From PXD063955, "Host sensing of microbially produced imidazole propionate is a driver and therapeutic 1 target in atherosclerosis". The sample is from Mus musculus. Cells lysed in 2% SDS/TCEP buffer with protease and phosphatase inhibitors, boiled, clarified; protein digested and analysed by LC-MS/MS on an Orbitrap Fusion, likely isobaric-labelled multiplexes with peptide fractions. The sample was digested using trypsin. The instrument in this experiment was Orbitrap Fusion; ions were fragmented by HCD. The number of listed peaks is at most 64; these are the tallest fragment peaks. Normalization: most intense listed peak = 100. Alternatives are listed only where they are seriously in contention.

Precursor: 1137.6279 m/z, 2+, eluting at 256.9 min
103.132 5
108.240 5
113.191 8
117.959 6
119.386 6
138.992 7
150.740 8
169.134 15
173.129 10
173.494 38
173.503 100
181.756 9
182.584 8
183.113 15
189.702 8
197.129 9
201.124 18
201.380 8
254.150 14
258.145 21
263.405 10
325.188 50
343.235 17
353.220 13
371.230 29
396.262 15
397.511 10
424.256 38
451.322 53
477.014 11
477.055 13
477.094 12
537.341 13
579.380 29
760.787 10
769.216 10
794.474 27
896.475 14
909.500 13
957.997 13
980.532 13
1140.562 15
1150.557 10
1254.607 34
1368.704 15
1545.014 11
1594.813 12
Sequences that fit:
  ISLGLPVGAVINC(cam)ADNTGAK(tmtpro): 0.99
Chemical formula: C92[13C]7H169N25[15N]2O31S
Explained intensity: 52%
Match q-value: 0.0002
Source protein: Large ribosomal subunit protein uL14 (Rpl23, P62830)
Residues: 16-35
Organism: Mus musculus
Precursor neutral mass: 2273.241 Da
Fragment ions: 173.129 [a2] | 183.113 [b2-H2O] | 201.124 [b2] | 254.150 [int(PVG)] | 258.145 [int(SLG)] | 325.188 [int(PVGA)] | 343.235 [a4] | 353.220 [b4-H2O] | 371.230 [b4] | 424.256 [int(PVGAV)] | 451.322 [y1] | 537.341 [int(PVGAVI)] | 579.380 [y3] | 794.474 [y5] | 909.500 [y6] | 980.532 [y7] | 1140.562 [y8] | 1254.607 [y9] | 1594.813 [b16]